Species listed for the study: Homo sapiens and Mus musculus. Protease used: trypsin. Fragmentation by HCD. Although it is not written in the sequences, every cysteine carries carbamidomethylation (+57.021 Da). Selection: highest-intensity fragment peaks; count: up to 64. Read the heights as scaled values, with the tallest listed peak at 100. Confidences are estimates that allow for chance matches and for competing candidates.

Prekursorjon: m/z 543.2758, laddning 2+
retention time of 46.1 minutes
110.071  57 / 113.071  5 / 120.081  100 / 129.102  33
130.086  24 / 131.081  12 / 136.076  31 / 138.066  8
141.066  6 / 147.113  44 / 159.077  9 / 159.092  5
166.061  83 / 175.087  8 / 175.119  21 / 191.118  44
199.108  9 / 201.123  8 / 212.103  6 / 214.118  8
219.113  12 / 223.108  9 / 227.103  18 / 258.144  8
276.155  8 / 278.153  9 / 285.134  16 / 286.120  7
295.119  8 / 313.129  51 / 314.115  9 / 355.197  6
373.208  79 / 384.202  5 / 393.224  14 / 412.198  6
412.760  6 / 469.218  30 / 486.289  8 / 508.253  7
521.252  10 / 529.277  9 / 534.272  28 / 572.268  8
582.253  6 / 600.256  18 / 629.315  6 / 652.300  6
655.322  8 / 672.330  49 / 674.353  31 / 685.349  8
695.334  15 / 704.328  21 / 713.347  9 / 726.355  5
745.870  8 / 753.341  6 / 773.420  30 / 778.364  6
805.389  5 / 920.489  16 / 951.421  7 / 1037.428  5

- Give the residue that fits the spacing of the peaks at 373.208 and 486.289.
  Observed 113.081, residue mass 113.084, matched to leucine or isoleucine (L/I).

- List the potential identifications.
  [+27.9949]-HFVGMLPEK [90%]

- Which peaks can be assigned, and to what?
  * 147.113 = y1
* 276.155 = y2
* 373.208 = y3
* 486.289 = y4
* 674.353 = y6
* 773.420 = y7
* 920.489 = y8
* 166.061 = b1
* 313.129 = b2
* 412.198 = b3
* 469.218 = b4
* 600.256 = b5
* 713.347 = b6
* 129.102 = y1-H2O
* 130.086 = y1-NH3
* 258.144 = y2-H2O
* 355.197 = y3-H2O
* 295.119 = b2-H2O
* 582.253 = b5-H2O
* 695.334 = b6-H2O
* 138.066 = a1
* 285.134 = a2
* 384.202 = a3
* 572.268 = a5
* 685.349 = a6
* 534.272 = prec-H2O(2+)
* 199.108 = internal-PE-CO
* 227.103 = internal-PE
* 110.071 = immonium H
* 120.081 = immonium F

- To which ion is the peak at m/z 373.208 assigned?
  m/z: 373.208 | Ion: y3 | Description: the last 3 residues (PEK), charge 1+

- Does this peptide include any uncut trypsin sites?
  None were missed.

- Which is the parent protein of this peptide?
  Destrin (DSTN, P60981, Homo sapiens), residues 70 to 78 (not unique: other genes encoding it, 1).